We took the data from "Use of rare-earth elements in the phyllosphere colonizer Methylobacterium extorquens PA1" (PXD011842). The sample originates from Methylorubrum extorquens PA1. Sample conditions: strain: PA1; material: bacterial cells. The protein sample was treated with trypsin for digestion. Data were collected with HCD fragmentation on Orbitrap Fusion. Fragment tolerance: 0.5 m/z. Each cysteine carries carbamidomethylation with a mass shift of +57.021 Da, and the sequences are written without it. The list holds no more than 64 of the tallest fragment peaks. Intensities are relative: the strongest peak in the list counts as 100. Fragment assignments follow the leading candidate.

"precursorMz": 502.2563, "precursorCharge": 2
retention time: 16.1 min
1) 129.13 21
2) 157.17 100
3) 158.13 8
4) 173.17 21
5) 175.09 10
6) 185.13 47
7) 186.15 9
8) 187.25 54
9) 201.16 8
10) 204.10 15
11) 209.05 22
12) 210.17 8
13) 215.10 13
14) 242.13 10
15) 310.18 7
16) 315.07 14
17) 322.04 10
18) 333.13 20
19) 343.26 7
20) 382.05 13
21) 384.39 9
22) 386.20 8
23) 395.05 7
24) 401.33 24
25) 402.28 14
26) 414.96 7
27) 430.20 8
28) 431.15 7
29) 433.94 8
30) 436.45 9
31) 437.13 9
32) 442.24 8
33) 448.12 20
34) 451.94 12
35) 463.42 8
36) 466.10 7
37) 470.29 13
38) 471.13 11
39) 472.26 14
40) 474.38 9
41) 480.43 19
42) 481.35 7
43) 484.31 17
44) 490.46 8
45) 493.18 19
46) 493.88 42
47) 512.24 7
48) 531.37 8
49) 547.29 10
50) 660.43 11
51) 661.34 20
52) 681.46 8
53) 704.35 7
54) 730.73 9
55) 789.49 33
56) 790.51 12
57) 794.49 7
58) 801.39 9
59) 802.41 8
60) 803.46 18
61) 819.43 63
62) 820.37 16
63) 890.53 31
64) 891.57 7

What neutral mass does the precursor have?
In daltons, 1002.498, from (m/z − 1.00728) × 2.

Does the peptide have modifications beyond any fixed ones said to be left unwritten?
None.

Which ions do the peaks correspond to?
129.13 (y_1-H2O), 157.17 (a_2), 185.13 (b_2), 204.10 (y_2), 242.13 (b_3), 333.13 (y_3), 343.26 (b_4), 430.20 (y_4-H2O), 448.12 (y_4), 493.18 (parent-H2O²⁺), 547.29 (y_5), 661.34 (y_6), 801.39 (y_8-H2O), 819.43 (y_8), 820.37 (y_8 isotope), 890.53 (y_9), 891.57 (y_9 isotope)

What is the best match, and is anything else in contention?
* LAGTNVDEGK - 99%